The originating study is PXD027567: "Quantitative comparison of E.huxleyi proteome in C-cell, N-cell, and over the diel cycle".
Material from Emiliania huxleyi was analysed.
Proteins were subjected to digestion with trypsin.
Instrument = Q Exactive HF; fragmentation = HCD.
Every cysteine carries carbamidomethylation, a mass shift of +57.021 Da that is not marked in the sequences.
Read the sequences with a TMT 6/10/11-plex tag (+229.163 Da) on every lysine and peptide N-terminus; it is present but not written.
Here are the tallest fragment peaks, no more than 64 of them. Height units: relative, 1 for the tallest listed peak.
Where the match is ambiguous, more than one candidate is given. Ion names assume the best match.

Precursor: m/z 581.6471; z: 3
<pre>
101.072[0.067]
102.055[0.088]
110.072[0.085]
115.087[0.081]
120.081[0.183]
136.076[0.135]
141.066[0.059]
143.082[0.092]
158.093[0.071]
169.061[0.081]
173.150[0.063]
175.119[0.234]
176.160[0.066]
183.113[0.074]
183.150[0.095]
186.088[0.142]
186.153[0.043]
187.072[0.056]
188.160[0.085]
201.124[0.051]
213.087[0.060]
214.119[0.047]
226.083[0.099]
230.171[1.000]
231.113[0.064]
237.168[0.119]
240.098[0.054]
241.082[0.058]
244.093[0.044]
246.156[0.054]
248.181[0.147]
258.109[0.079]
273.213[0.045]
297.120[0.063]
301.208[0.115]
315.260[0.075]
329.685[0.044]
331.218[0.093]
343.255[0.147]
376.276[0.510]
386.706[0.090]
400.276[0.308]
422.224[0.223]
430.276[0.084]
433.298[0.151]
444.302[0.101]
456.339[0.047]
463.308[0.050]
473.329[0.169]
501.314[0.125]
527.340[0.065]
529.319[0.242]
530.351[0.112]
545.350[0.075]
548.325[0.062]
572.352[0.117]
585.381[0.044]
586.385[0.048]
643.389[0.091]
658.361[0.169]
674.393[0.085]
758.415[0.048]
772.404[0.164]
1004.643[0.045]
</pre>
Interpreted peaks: 175.119 = y1+; 246.156 = y2+; 430.276 = y4+; 501.314 = y5+; 572.352 = y6+; 643.389 = y7+; 758.415 = y8+; 301.208 = b1+; 400.276 = b2+; 529.319 = b3+; 658.361 = b4+; 772.404 = b5+; 158.093 = y1-NH3+; 273.213 = a1+; 214.119 = int. AAA; 258.109 = int. AAD; 102.055 = imm(E); 230.171 = cleaved tag
Suggested sequence: AVEENAAADAAAALAR
Confidence: 99%
Mods: only the fixed ones
Theoretical neutral mass: 1741.9162 Da
Precursor mass error: +1.9 ppm
Matched intensity: 41%
Bond coverage: 12 of 15
Neutral mass: 1741.919 Da
Residues the ladder does not order: A13-L14